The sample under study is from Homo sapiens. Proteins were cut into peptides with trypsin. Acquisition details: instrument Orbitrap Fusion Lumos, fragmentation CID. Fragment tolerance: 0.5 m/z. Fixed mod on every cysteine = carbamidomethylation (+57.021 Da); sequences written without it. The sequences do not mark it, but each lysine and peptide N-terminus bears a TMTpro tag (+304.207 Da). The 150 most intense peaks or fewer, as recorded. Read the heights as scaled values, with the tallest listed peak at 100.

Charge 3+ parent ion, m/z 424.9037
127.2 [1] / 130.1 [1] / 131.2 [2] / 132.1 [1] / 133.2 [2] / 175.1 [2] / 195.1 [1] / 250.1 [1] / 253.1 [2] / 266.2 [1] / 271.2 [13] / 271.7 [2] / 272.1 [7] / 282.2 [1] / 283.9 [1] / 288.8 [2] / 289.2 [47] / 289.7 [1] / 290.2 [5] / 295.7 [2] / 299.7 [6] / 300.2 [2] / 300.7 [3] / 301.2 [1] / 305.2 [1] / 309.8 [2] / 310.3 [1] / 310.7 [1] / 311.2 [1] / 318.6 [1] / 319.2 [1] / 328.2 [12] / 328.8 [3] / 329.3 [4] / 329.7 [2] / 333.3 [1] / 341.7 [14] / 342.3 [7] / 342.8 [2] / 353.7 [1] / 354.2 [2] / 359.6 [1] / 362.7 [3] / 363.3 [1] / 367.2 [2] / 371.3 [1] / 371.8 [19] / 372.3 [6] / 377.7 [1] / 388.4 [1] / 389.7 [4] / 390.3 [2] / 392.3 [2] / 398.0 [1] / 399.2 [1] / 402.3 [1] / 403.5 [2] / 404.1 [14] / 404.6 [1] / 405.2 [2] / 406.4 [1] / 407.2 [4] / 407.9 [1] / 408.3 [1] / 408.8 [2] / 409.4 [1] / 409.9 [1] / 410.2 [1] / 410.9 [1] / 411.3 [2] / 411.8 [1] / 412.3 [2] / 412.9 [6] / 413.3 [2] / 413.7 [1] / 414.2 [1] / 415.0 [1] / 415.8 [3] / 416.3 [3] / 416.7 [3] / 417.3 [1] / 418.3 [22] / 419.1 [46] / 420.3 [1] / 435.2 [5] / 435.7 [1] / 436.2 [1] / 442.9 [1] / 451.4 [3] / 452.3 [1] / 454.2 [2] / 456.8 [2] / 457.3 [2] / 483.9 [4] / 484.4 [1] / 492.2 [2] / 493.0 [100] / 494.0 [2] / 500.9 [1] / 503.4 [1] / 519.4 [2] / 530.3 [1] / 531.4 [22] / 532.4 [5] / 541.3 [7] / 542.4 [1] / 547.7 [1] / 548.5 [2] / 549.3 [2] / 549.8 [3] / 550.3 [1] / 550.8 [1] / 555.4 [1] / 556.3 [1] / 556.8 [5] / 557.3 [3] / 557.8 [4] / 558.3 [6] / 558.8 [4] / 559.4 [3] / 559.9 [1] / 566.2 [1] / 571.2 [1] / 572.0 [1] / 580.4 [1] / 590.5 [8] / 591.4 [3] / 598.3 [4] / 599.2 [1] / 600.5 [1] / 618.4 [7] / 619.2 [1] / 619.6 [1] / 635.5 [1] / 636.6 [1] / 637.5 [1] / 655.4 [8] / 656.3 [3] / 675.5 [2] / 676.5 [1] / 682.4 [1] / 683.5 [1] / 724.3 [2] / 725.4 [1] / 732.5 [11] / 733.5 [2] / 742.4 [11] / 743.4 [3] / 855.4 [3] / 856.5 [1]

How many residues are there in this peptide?
Number of residues: 9.

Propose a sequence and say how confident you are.
1. LISGGHDNR - 99%

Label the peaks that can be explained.
271.2 y_4++ or y_2-H2O | 289.2 y_2 | 299.7 y_5++ | 328.2 y_6++ | 371.8 y_7++ | 404.1 y_3 | 418.3 b_1 | 419.1 precursor-H2O+++ | 493.0 b_7++ | 531.4 b_2 | 532.4 b_2 isotope | 541.3 y_4 | 542.4 y_4 isotope | 549.8 b_8++ | 590.5 a_3 | 598.3 y_5 | 599.2 y_5 isotope | 618.4 b_3 | 655.4 y_6 | 656.3 y_6 isotope | 675.5 b_4 | 676.5 b_4 isotope | 732.5 b_5 | 733.5 b_5 isotope | 742.4 y_7 | 743.4 y_7 isotope | 855.4 y_8 | 856.5 y_8 isotope